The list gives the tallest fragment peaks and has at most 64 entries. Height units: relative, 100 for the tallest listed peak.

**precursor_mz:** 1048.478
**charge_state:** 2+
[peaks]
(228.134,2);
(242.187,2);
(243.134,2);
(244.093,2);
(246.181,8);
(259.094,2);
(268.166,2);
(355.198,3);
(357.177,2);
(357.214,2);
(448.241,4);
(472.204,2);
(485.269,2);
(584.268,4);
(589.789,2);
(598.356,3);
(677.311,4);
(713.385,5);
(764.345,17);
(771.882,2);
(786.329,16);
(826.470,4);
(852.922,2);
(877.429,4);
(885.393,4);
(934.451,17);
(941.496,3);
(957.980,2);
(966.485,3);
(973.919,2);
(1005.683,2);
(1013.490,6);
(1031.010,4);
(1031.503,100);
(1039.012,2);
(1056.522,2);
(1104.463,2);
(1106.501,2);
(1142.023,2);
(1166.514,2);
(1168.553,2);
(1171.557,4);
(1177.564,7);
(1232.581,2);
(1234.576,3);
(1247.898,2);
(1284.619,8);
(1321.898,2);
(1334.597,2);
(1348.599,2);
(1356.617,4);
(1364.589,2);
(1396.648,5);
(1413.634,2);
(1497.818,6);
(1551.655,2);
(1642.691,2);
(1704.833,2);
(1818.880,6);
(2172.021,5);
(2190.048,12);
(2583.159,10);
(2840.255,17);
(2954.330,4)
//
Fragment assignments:
| m/z | ion |
|---|---|
| 244.093 | b_2 |
| 246.181 | y_2 |
| 268.166 | int PGL |
| 355.198 | int PGLS |
| 448.241 | y_4 |
| 584.268 | int PGLSND |
| 589.789 | y_11²⁺ |
| 677.311 | y_6 |
| 764.345 | y_7 |
| 877.429 | y_8 |
| 934.451 | y_9 |
| 1013.490 | y_10-H2O |
| 1031.503 | y_10 |
| 1396.648 | y_13 |
Rank 1: NEGGKDVSMFPGLSNDSDVK
Posterior probability: 90%
Calculated mass: 2094.9528 Da
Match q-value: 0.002
Source protein: Periodic tryptophan protein 1 (PWP1, P21304)
Organism: Saccharomyces cerevisiae
Neutral mass: 2094.941 Da
Order not fixed by the main ion series: N1-E2, G3-V7, S8-M9, N15-D16, S17-D18, V19-K20

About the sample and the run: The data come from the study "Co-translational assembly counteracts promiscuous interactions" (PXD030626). Taxon: Saccharomyces cerevisiae. Experimental condition: material: affinity pull-down eluate. Digest: trypsin. What were the spectra measured on? Orbitrap Fusion Lumos. The peak lists were processed by MaxQuant, which moves fragments of known charge to their 1+ m/z.